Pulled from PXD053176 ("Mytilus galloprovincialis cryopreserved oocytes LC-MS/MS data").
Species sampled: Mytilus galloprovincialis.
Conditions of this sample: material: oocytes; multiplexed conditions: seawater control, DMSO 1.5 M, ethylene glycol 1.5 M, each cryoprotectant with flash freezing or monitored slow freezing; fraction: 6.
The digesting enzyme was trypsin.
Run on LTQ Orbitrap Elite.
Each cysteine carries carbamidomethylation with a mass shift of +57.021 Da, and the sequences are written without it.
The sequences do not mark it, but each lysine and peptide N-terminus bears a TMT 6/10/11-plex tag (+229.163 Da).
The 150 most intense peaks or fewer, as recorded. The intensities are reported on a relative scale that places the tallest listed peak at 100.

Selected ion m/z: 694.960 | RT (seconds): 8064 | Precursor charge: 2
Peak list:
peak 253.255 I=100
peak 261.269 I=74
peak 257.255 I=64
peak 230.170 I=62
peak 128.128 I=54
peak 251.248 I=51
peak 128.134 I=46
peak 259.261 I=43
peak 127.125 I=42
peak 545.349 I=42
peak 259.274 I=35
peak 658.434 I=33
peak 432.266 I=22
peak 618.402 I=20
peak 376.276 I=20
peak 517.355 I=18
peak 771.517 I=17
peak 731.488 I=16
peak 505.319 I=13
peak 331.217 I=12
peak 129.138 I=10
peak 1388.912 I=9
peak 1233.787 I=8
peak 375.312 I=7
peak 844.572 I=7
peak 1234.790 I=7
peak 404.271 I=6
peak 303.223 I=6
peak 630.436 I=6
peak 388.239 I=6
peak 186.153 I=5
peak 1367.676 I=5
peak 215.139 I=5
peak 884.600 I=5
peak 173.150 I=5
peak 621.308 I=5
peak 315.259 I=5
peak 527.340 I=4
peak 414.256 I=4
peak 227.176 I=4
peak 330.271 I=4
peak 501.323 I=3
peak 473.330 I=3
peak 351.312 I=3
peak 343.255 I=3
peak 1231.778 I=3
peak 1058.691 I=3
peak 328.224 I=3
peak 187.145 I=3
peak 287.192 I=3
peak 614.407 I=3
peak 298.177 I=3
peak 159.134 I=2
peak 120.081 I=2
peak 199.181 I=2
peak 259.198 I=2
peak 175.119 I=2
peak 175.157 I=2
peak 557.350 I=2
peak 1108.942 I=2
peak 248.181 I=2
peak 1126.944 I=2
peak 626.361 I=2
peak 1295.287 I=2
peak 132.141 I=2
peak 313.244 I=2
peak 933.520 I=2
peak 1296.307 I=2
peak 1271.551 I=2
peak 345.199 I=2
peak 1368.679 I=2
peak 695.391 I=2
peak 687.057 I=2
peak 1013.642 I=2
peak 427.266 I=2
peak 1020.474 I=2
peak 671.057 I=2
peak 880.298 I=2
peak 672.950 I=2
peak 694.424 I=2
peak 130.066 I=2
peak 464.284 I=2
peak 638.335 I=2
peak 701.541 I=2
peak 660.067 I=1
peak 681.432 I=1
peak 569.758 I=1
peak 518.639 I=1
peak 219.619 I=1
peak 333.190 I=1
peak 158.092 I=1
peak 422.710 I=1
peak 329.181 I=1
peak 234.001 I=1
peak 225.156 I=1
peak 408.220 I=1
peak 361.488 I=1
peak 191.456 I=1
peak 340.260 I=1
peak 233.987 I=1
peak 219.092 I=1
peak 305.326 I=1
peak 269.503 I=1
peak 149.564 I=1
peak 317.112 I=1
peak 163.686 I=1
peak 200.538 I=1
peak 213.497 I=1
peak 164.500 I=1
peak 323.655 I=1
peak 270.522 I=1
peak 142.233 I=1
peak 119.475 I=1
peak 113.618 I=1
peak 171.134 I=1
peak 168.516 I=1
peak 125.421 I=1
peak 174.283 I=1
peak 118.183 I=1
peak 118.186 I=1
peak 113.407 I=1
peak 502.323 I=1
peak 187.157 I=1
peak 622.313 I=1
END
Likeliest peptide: TTLIILEK
Match probability: 0.99
Modifications: only the fixed ones; Explained intensity: 46%; Bond coverage: 7 of 7; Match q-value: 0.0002; Protein's organism: Mytilus galloprovincialis; Neutral mass: 1387.905 Da; Residues the ladder does not order: none
Annotated peaks: tag reporter 127.13, tag reporter 128.13, tag reporter 128.13, tag reporter 129.14, tag ion 230.17, a1 303.22, int TLI 328.22, b1 331.22, int LII 340.26, y1 376.28, a2 404.27, b2-H2O 414.26, b2 432.27, y2 505.32, a3 517.36, b3-H2O 527.34, b3 545.35, y3 618.40, a4 630.44, b4 658.43, y4 731.49, b5 771.52, y5 844.57, b6 884.60, b7 1013.64, precursor 1388.91